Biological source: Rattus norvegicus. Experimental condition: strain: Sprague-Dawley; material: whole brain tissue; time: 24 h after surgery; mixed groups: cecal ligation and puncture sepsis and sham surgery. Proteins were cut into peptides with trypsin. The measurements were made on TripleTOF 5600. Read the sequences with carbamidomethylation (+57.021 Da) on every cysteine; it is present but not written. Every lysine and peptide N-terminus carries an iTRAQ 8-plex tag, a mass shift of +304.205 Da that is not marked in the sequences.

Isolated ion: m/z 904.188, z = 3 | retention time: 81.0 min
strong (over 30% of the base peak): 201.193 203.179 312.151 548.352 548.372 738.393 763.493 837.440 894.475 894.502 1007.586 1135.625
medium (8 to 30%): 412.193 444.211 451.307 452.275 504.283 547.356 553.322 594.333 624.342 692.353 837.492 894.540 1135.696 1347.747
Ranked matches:
  FTANVGIQIVGDDLTVTNPK, probability 90%
Elemental formula: C107[13C]14H200N30[15N]2O37
Share of listed intensity explained: 31%
Bond coverage: 7 of 19
Source protein: Gamma-enolase (Eno2, P07323)
Species: Rattus norvegicus
Order not fixed by the main ion series: A3-V5, I9-N18, P19-K20
Fragment assignments: 452.28 b1, 548.37 y2, 553.32 b2, 837.49 b5, 894.50 b6, 1007.59 b7, 1135.63 b8